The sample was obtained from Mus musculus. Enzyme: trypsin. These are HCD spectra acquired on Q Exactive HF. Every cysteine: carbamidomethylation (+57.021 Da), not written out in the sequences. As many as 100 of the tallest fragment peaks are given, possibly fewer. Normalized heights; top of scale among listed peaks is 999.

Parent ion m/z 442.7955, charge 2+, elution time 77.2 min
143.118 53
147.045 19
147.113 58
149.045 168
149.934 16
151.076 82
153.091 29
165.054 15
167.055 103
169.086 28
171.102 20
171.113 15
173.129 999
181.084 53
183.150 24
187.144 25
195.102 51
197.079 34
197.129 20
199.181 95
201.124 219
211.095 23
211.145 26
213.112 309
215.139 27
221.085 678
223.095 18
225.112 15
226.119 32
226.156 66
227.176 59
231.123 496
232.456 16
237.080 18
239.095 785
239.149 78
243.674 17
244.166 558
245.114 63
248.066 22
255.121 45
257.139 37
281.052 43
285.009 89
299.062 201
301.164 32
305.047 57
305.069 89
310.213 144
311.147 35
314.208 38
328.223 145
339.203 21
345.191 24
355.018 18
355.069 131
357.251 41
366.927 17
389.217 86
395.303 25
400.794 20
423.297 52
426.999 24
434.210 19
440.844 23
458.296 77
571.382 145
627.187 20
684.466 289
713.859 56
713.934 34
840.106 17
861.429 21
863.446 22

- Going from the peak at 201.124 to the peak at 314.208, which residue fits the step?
  Measured gap 113.084 versus residue mass 113.084: a match to leucine or isoleucine (L/I).

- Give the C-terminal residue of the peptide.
  K (lysine).

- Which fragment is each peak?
  147.113 = y1; 244.166 = y2; 357.251 = y3; 458.296 = y4; 571.382 = y5; 684.466 = y6; 201.124 = b2; 314.208 = b3; 226.156 = y2-18; 173.129 = a2; 310.213 = internal ILT-18; 328.223 = internal ILT

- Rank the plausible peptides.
    SIILTIPK [99%]